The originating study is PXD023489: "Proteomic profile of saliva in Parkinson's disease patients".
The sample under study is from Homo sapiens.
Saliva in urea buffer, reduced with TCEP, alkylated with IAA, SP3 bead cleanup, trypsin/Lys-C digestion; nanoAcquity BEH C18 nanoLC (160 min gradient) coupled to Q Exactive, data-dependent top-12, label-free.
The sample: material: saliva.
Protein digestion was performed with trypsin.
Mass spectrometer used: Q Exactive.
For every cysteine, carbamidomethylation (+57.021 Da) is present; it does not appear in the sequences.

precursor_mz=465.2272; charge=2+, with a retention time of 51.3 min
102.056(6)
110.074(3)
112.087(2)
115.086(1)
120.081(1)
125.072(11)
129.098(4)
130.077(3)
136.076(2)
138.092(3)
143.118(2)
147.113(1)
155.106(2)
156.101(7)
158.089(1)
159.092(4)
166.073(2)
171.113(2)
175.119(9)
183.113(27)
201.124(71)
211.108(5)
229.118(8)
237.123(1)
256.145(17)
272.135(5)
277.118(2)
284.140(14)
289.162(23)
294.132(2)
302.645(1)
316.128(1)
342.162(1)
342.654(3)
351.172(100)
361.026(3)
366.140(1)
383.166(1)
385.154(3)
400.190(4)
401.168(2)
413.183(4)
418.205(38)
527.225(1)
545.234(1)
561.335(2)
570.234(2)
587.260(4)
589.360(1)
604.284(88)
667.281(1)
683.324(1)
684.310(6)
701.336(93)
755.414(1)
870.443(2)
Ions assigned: y1 +R = 175.119, y2 +N = 289.162, y3 +E = 418.205, y4 +W = 604.284, y4²⁺ = 302.645, y5 +P = 701.336, y5²⁺ = 351.172, b2 +EV = 229.118, y2-NH3 = 272.135, y3-H2O = 400.190, y4-NH3 = 587.260, y4-NH3²⁺ = 294.132, y5-H2O = 683.324, y5-NH3 = 684.310, b2-H2O = 211.108, a1 = 102.056, a2 = 201.124, PW-CO internal = 256.145, PW internal = 284.140, WE internal = 316.128, PWE internal = 413.183, PWEN internal = 527.225, R-NH3 immonium = 112.087, W immonium = 159.092
Sequence: EVPWENR (confidence 0.99)
Modified residues: none | Theoretical neutral mass: 928.4403 Da | Precursor mass error: -0.5 ppm | Backbone bonds with an ion: 5 of 6 | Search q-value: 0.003 | Source protein: Cystatin-SN (CST1, P01037) | Termini: one end was not made by the enzyme